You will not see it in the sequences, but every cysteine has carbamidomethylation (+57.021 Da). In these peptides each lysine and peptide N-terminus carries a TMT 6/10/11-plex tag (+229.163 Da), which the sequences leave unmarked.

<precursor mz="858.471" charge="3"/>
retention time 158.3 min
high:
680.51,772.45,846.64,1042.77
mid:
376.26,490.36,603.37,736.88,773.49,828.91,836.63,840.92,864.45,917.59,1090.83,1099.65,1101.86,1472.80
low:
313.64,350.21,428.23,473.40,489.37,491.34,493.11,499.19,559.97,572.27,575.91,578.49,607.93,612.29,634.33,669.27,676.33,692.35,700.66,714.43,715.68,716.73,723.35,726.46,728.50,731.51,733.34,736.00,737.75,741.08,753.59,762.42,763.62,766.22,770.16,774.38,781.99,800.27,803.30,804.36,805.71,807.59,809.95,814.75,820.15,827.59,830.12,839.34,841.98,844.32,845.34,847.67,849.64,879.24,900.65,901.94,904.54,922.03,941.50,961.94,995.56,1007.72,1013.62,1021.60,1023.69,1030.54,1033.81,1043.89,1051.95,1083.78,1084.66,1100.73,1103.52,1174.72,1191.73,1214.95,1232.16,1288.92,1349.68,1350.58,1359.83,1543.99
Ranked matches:
#1 QSDYIN(-nh3)GLANAIALADQLNK, 55%
#2 QSDYINGLAN(-nh3)AIALADQLNK, 15%
#3 anything else, 30%
The doubt is over which residue is modified.
Precursor neutral mass: 2572.391 Da
Interpreted peaks for the leading candidate:
376.26,y1
490.36,y2
603.37,y3
731.51,y4
846.64,y5
917.59,y6
1030.54,y7
1101.86,y8
700.66,y11^2
736.00,y12^2
1007.72,y17^2
723.35,b4
836.63,b5
1103.52,b8
1174.72,b9
1288.92,b10
1359.83,b11
680.51,b11^2
1472.80,b12
736.88,b12^2
1543.99,b13
772.45,b13^2
828.91,b14^2
864.45,b15^2
1042.77,b18^2
714.43,y4-17
1033.81,b18-18^2
1090.83,b19-18^2
1099.65,b19^2 or y19-18^2
491.34,y2 M+1
847.67,y5 M+1

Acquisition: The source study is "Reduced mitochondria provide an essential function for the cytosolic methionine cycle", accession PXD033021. The sample is from Paratrimastix pyriformis. Conditions of this sample: material: cells; tmt channels: differential centrifugation subcellular fractions (LOPIT). Digest: trypsin. Run on Orbitrap Fusion, fragmented with CID. The fragment scans are low resolution (about ±0.5 m/z).